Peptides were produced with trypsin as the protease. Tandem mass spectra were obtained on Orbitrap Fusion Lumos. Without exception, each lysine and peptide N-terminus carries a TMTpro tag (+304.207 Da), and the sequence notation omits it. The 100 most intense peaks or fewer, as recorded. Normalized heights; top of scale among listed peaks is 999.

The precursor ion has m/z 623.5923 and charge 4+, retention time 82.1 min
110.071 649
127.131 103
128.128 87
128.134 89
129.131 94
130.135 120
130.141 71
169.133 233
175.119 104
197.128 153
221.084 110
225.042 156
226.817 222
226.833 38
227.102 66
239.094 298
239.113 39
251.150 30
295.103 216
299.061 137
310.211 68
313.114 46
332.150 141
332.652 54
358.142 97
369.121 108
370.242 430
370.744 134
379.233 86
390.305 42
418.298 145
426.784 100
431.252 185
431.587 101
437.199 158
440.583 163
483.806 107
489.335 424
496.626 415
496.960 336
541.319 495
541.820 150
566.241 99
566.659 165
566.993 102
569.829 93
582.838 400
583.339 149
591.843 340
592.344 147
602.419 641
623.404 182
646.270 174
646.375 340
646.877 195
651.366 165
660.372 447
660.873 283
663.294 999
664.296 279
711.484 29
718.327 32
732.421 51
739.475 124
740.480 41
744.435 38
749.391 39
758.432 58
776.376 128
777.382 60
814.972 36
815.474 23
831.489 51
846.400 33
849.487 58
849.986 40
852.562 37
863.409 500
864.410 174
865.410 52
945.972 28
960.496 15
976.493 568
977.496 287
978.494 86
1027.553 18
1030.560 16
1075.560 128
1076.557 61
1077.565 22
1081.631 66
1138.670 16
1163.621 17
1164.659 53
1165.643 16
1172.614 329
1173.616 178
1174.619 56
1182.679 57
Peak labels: 175.12 y1 +R | 437.20 y3 +MM | 566.24 y4 +E | 663.29 y5 +P | 332.15 y5 2+ | 776.38 y6 +I | 863.41 y7 +S | 976.49 y8 +L | 1075.56 y9 +V | 1172.61 y10 +P | 418.30 b1 +I | 489.34 b2 +A | 602.42 b3 +I | 739.48 b4 +H | 370.24 b4 2+ | 852.56 b5 +L | 426.78 b5 2+ | 483.81 b6 2+ +N | 1081.63 b7 +D | 541.32 b7 2+ | 1182.68 b8 +T | 591.84 b8 2+ | 660.37 b9 2+ +H | 440.58 b9 3+ | 758.43 b11 2+ +PV | 814.97 b12 2+ +L | 646.27 y5-NH3 | 1164.66 b8-H2O | 1165.64 b8-NH3 | 582.84 b8-H2O 2+ | 651.37 b9-H2O 2+ | 849.49 b13-H2O 2+ | 390.31 a1 | 711.48 a4 | 169.13 int(PV-CO) | 197.13 int(PV) | 227.10 int(PE) | 239.11 int(TH) | 251.15 int(IH) | 310.21 int(PVL) | 358.14 int(PEM) | 110.07 imm. H | 127.13 reporter ion | 128.13 reporter ion | 128.13 reporter ion | 129.13 reporter ion | 130.14 reporter ion | 130.14 reporter ion | 332.65 y5 2+ M+1 | 370.74 b4 2+ M+1 | 541.82 b7 2+ M+1 | 583.34 b8-H2O 2+ M+1 | 592.34 b8 2+ M+1 | 660.87 b9 2+ M+1 | 664.30 y5 M+1 | 740.48 b4 M+1 | 777.38 y6 M+1 | 815.47 b12 2+ M+1 | 849.99 b13-H2O 2+ M+1 | 864.41 y7 M+1 | 865.41 y7 M+2 | 977.50 y8 M+1 | 978.49 y8 M+2 | 1076.56 y9 M+1 | 1077.57 y9 M+2 | 1173.62 y10 M+1 | 1174.62 y10 M+2
Candidates, best first: {"IAIHLNDTHPVLSIPEMMR": "99%"}
Molecular formula: C104[13C]7H184N28[15N]2O30S2; Precursor error: -0.4 ppm; Bonds covered: 17 of 18; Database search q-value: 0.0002; Neutral mass: 2490.340 Da; Order not fixed by the main ion series: none